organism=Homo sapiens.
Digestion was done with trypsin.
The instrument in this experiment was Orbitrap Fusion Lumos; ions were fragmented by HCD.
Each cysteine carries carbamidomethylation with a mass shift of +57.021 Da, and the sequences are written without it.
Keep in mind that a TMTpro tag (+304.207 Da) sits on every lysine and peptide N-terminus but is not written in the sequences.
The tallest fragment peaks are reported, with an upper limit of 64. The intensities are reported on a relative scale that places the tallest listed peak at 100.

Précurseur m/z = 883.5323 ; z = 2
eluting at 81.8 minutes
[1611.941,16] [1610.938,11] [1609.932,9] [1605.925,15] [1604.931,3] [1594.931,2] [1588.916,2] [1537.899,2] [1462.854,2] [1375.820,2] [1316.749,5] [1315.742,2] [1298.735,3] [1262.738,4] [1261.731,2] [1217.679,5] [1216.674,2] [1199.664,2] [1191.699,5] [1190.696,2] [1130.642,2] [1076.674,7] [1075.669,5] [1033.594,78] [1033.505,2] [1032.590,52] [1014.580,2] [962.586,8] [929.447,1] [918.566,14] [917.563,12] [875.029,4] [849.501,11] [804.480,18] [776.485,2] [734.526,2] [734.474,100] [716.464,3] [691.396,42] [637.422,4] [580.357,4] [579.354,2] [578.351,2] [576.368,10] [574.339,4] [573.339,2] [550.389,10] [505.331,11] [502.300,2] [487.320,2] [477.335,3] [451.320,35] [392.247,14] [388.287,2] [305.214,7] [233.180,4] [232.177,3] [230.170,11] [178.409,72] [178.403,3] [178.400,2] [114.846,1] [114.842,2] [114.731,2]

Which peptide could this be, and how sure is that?
SLADILDPSVK
Reliability: near certain, 99%
Other contenders: none close

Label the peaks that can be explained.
[(734.474, "y4"), (1032.590, "b7"), (691.396, "b4"), (451.320, "y1"), (804.480, "b5"), (392.247, "b1"), (917.563, "b6"), (849.501, "y5"), (505.331, "b2"), (550.389, "y2"), (576.368, "b3"), (962.586, "y6"), (305.214, "whole tag"), (1075.669, "y7"), (637.422, "y3"), (716.464, "y4-H2O"), (477.335, "a2"), (776.485, "a5"), (487.320, "b2-H2O"), (1261.731, "y9"), (1216.674, "b9"), (1190.696, "y8"), (1014.580, "b7-H2O"), (1315.742, "b10")]

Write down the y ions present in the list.
y1, y2, y3, y4, y5, y6, y7, y8 and y9.

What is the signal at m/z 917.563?
m/z 917.563 is assigned as b6, that is, the first 6 residues (SLADIL), charge 1+.

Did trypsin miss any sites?
No site was missed.